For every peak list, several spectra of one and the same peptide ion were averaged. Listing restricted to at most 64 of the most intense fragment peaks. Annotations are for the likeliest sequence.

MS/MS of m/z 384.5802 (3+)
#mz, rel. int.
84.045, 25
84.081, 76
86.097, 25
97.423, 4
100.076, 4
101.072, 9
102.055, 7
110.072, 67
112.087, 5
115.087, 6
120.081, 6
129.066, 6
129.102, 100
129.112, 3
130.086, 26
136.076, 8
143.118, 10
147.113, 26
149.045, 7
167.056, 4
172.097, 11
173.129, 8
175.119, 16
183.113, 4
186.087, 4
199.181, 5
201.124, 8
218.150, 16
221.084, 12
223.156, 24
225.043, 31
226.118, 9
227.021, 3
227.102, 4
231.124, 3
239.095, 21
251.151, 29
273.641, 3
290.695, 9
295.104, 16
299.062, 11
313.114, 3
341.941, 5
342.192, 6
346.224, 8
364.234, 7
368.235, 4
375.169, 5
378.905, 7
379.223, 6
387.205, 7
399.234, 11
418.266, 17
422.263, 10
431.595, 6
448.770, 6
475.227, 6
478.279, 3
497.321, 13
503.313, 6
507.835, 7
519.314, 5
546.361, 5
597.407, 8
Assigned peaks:
y1 +K	147.113
y2 +A	218.150
y4 +TV	418.266
y5 +K	546.361
y9^2	507.835
b2 +HL	251.151
b3 +I	364.234
b4 +N	478.279
b9^2	503.313
y1-H2O	129.102
y1-NH3	130.086
y2-NH3	201.124
b3-H2O	346.224
a2	223.156
parent-NH3^3	378.905
immonium K-NH3	84.081
immonium L/I	86.097
immonium H	110.072
Hits:
1. HLINKKTVAK (prob. 99%)
Elemental formula: C52H94N16O13
Matched intensity: 55%
Cleavages seen: 8 of 9
Protein match: Bifunctional aldehyde-alcohol dehydrogenase AdhE (adhE, P0A9Q7)
Location: 437-446
Protein's organism: Escherichia coli
Order not fixed by the main ion series: T7-V8

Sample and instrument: The specimen is from Escherichia coli. Fragmentation mode: HCD.